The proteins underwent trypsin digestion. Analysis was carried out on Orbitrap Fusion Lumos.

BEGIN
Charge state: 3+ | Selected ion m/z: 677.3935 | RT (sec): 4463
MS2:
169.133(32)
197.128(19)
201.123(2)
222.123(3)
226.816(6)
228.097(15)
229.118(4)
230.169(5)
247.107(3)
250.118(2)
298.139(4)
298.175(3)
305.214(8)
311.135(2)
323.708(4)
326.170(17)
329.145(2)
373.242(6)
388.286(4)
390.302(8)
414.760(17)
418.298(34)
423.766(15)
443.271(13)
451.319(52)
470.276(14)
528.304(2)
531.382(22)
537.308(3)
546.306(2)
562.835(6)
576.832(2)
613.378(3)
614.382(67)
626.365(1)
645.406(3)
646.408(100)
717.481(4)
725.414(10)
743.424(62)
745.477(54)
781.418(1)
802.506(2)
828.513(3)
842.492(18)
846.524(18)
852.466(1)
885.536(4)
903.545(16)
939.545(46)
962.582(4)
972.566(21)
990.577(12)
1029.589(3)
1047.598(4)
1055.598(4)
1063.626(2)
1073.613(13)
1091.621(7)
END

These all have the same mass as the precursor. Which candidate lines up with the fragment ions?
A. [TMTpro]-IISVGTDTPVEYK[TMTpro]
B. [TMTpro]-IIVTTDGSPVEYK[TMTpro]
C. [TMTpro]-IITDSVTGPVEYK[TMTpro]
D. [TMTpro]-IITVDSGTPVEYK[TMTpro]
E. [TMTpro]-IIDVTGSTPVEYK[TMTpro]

Answer: E

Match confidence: 99%
Fragment matches: 169.13 internal-PV-CO, 197.13 internal-PV, 201.12 internal-VT, 229.12 internal-ID, 298.18 internal-TPV, 305.21 whole tag, 326.17 internal-PVE, 390.30 a1, 418.30 b1, 451.32 y1, 470.28 y5^2, 531.38 b2, 614.38 y2, 646.41 b3, 717.48 a4, 725.41 y3-H2O, 743.42 y3, 745.48 b4, 828.51 b5-H2O, 842.49 y4, 846.52 b5, 885.54 b6-H2O, 903.55 b6, 939.55 y5, 962.58 a7, 972.57 b7-H2O, 990.58 b7, 1063.63 a8, 1073.61 b8-H2O, 1091.62 b8